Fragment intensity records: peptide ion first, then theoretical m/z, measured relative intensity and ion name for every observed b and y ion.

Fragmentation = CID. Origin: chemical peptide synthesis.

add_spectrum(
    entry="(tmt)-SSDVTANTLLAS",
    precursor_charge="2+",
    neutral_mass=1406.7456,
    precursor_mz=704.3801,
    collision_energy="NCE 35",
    MZ=[290.171,504.303,618.346,689.383,719.377,790.430,904.457,1005.505,1118.589,1231.673],
    relInt=[143,143,856,143,143,571,143,285,999,143],
    ion=["y3","y5","y6","y7","b5","y8","b7","b8","b9","b10"]
)

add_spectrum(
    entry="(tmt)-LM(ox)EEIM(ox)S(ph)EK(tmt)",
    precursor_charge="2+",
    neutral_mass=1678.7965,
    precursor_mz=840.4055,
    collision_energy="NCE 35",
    MZ=[343.254,376.276,410.180,466.722,490.290,505.318,531.243,595.764,619.332,669.282,672.317,748.375,819.352,861.459,932.436,1008.494,1061.479,1175.493,1190.521,1304.535,1337.557],
    relInt=[170,659,20,140,110,999,50,70,270,70,180,400,350,260,140,160,50,100,60,90,50],
    ion=["b1","y1","y4(2+)","y5(2+)","b2","y2","y6(2+)","y7(2+)","b3","y8(2+)","y3","b4","y4","b5","y5","b6","y6","b7","y7","b8","y8"]
)

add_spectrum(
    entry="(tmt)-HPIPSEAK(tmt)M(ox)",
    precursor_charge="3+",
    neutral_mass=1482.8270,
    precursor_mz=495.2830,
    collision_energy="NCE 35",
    MZ=[166.053,289.187,367.229,445.750,454.241,464.282,481.269,523.311,559.310,577.366,594.348,659.898,907.476],
    relInt=[20,30,30,140,999,70,60,50,20,450,30,90,40],
    ion=["y1","b3(2+)","b1","b6(2+)","y6(2+)","b2","b7(2+)","y2","y8(2+)","b3","y3","b8(2+)","y6"]
)

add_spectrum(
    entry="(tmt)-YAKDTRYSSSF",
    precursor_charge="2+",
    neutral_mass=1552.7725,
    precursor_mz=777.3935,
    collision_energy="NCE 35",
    MZ=[393.234,482.774,545.762,564.306,581.280,590.246,592.366,607.822,651.338,694.854,707.393,746.347,808.440,847.394,962.421],
    relInt=[10,50,30,20,10,20,40,30,60,160,999,210,20,959,20],
    ion=["b1","b6(2+)","y9(2+)","b7(2+)","y10(2+)","y5","b3","b8(2+)","b9(2+)","b10(2+)","b4","y6","b5","y7","y8"]
)

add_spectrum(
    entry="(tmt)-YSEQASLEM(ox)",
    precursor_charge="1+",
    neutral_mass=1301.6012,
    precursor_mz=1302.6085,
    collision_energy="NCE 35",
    MZ=[393.234,480.266,609.308,737.367,808.404,895.436,910.382,1008.520,1137.562],
    relInt=[20,20,100,200,290,280,10,400,999],
    ion=["b1","b2","b3","b4","b5","b6","y8","b7","b8"]
)

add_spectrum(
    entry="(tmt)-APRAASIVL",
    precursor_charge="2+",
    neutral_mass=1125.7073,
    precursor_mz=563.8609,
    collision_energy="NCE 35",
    MZ=[231.170,301.207,313.203,344.254,348.721,392.237,431.286,448.779,498.314,554.361,696.435,783.467,826.515,896.552,995.620],
    relInt=[70,110,20,20,40,210,60,669,999,240,20,60,230,270,70],
    ion=["y2","b1","b4(2+)","y3","b5(2+)","b6(2+)","y4","b7(2+)","b8(2+)","b3","b5","b6","y8","b7","b8"]
)

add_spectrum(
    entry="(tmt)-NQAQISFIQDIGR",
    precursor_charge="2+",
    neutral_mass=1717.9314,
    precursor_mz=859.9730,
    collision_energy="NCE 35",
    MZ=[344.213,345.224,460.251,472.272,543.309,588.310,671.367,688.370,701.394,784.451,848.462,871.484,935.495,1018.552,1048.579,1131.636,1176.637,1247.674,1259.695,1374.721,1375.733,1487.806,1544.827],
    relInt=[210,839,90,330,290,130,669,30,130,579,90,190,539,250,310,300,260,350,140,999,699,70,100],
    ion=["b1","y3","y4","b2","b3","y5","b4","y12(2+)","y6","b5","y7","b6","y8","b7","y9","b8","y10","y11","b9","b10","y12","b11","b12"]
)

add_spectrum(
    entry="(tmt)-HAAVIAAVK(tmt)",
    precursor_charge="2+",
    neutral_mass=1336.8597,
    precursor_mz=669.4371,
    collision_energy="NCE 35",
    MZ=[304.690,309.213,361.232,365.755,367.229,376.276,396.750,415.289,432.269,438.266,475.344,486.326,509.303,546.381,608.372,617.418,721.456,730.502,792.493,829.571,863.530,900.608,962.598,971.645],
    relInt=[10,20,30,50,519,919,30,40,90,519,480,50,819,819,989,999,659,999,549,549,460,769,350,819],
    ion=["b4(2+)","y4(2+)","b5(2+)","y5(2+)","b1","y1","b6(2+)","y6(2+)","b7(2+)","b2","y2","y8(2+)","b3","y3","b4","y4","b5","y5","b6","y6","b7","y7","b8","y8"]
)

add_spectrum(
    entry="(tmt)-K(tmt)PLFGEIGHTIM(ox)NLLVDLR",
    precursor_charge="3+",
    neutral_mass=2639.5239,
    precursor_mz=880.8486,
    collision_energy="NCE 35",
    MZ=[288.203,342.744,399.286,403.230,472.820,501.331,502.298,551.818,565.852,587.428,602.342,615.382,622.394,650.905,670.871,684.481,699.382,719.435,728.466,755.924,769.958,797.565,820.445,826.500,842.509,848.956,900.018,922.490,944.633,957.040,979.032,989.545,1001.655,1013.582,1027.559,1070.124,1102.629,1119.658,1130.697,1177.171,1203.677,1233.713,1243.781,1300.803,1340.735,1397.757,1437.862,1510.841],
    relInt=[270,20,20,30,40,50,20,50,160,120,20,50,130,140,50,20,80,440,40,70,250,50,40,100,100,290,60,10,40,70,10,100,20,90,60,160,100,150,120,999,110,120,170,120,20,50,20,20],
    ion=["y2","b2(2+)","b3(2+)","y3","b4(2+)","b5(2+)","y4","y9(2+)","b6(2+)","b1","y10(2+)","y5","b7(2+)","b8(2+)","y11(2+)","b2","y12(2+)","b9(2+)","y6","y13(2+)","b10(2+)","b3","y14(2+)","b11(2+)","y7","y15(2+)","b12(2+)","y16(2+)","b4","b13(2+)","y17(2+)","y8","b5","b14(2+)","y18(2+)","b15(2+)","y9","b16(2+)","b6","b17(2+)","y10","b18(2+)","b7","b8","y11","y12","b9","y13"]
)

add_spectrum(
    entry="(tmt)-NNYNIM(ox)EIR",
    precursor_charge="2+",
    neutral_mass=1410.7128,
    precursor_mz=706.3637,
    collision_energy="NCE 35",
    MZ=[288.203,339.186,344.213,417.246,458.256,564.281,621.319,677.365,735.362,791.408,848.446,954.471,995.482,1068.514,1124.524,1237.608],
    relInt=[999,20,150,50,140,50,190,70,170,60,380,90,180,120,899,230],
    ion=["y2","y5(2+)","b1","y3","b2","y4","b3","y5","b4","y6","b5","y7","b6","y8","b7","b8"]
)

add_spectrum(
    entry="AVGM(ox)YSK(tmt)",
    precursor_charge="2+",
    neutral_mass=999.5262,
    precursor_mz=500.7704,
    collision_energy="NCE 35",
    MZ=[171.113,228.134,375.170,376.276,387.207,415.718,463.308,465.252,538.233,625.265,626.371,773.406,830.428],
    relInt=[20,60,340,519,200,999,949,210,320,210,999,20,260],
    ion=["b2","b3","b4","y1","y4(2+)","y5(2+)","y2","y6(2+)","b5","b6","y3","y4","y5"]
)

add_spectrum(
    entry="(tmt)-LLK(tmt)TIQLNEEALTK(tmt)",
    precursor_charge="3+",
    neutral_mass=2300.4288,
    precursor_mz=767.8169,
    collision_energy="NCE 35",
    MZ=[343.254,376.276,457.826,477.323,514.368,578.397,590.407,634.939,637.861,661.445,691.960,694.403,744.927,756.482,790.487,813.596,821.003,856.522,913.064,914.644,919.530,963.587,980.098,1027.728,1033.573,1146.657,1274.715],
    relInt=[91,454,272,545,454,726,545,363,91,545,545,182,182,545,363,91,999,454,363,182,182,363,182,182,363,182,91],
    ion=["b1","y1","b4(2+)","y2","b5(2+)","b6(2+)","y3","b7(2+)","y9(2+)","y4","b8(2+)","y10(2+)","y11(2+)","b9(2+)","y5","b3","b10(2+)","b11(2+)","b12(2+)","b4","y6","b13(2+)","y13(2+)","b5","y7","y8","y9"]
)

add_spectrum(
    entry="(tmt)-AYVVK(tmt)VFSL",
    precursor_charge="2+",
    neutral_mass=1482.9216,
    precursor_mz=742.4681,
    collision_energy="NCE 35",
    MZ=[301.207,464.271,465.271,510.336,559.871,563.339,633.405,662.407,676.921,822.529,921.597,1019.665,1020.665,1118.734,1183.729],
    relInt=[110,180,30,589,779,200,999,210,669,170,210,30,170,20,180],
    ion=["b1","b2","y4","b5(2+)","b6(2+)","b3","b7(2+)","b4","b8(2+)","y5","y6","b5","y7","b6","y8"]
)